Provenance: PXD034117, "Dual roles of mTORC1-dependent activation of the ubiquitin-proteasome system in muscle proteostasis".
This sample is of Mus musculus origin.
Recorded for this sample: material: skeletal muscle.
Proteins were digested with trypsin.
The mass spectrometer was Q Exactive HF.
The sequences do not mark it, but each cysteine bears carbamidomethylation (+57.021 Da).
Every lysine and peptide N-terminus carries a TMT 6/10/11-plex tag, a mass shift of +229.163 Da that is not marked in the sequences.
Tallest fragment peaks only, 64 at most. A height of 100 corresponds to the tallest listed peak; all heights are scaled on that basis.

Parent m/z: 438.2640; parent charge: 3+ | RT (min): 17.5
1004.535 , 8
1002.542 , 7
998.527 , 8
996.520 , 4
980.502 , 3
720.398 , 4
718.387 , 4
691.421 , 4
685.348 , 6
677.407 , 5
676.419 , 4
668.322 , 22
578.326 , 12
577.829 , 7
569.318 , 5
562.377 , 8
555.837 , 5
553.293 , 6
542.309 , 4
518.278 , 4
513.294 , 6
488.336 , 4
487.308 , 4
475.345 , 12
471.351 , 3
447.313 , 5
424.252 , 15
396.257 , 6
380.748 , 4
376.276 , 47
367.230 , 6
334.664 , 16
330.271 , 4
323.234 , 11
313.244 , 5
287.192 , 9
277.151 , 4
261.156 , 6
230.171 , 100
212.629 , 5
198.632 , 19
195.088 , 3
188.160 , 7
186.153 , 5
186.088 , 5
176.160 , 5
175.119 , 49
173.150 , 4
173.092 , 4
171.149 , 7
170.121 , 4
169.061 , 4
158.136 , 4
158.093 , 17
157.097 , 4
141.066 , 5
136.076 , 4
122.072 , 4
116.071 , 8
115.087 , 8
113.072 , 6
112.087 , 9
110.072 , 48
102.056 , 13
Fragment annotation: 175.12 -> y1, 323.23 -> y3^2, 380.75 -> y4^2, 287.19 -> b1, 424.25 -> b2, 212.63 -> b2^2, 553.29 -> b3, 277.15 -> b3^2, 668.32 -> b4, 334.66 -> b4^2, 513.29 -> b5^2, 158.09 -> y1-17, 396.26 -> a2, 102.06 -> imm E, 110.07 -> imm H, 112.09 -> imm R-17, 230.17 -> intact tag
Sequence: GHEDKIR
Match confidence: near certain, 99%
Other contenders: none close
Mods: only the fixed ones
Molecular formula: C51[13C]8H99N15[15N]2O16
Backbone bonds with an ion: 6 of 6
From protein: EH domain-containing protein 2 (Ehd2, Q8BH64)
Location: 209-215
Organism: Mus musculus